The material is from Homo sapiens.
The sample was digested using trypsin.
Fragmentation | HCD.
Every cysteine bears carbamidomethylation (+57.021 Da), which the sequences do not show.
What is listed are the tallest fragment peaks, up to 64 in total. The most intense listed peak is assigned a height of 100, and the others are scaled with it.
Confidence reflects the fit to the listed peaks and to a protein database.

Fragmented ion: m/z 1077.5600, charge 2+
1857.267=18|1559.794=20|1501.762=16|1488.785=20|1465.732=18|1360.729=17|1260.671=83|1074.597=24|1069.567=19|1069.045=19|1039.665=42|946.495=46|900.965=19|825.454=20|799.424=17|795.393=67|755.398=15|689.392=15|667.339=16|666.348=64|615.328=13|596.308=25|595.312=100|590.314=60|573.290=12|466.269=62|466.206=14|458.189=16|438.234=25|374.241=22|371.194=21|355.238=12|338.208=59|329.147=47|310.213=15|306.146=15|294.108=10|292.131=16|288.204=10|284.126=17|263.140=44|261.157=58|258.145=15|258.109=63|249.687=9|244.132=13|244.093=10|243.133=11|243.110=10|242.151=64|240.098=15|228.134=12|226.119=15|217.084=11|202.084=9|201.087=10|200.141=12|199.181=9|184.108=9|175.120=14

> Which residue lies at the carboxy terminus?
The residue is lysine (K).

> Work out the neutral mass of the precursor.
2153.105 Da, calculated as (m/z − 1.00728) × 2.

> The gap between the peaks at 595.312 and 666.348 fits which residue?
A gap of 71.036 fits alanine (A), residue mass 71.037.

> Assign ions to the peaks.
y2 +NK 261.157 | y3 +L 374.241 | y5 +SE 590.314 | y6 +V 689.392 | y8 +EQ 946.495 | y9 +K 1074.597 | y10 +W 1260.671 | y12 +EV 1488.785 | y13 +A 1559.794 | b3 +[Gln->pyro-Glu]-QLL 338.208 | b4 +Q 466.269 | b5 +E 595.312 | b6 +A 666.348 | b7 +E 795.393 | b12 1465.732 | y2-NH3 244.132 | y5-NH3 573.290 | y7-H2O 799.424 | b10-NH3++ 596.308 | a3 310.213 | p-NH3++ 1069.045 | int QV-CO 200.141 | int EA 201.087 | int SE 217.084 | int QV 228.134 | int QE-H2O 240.098 | int LQ 242.151 | int EL 243.133 | int QE 258.109 | int KE 258.145 | int QEA 329.147 | int LLQ 355.238 | int LQE 371.194 | int QEAE 458.189

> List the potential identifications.
[Gln->pyro-Glu]-QLLQEAEVWKEQVSELNK
Probability: 99%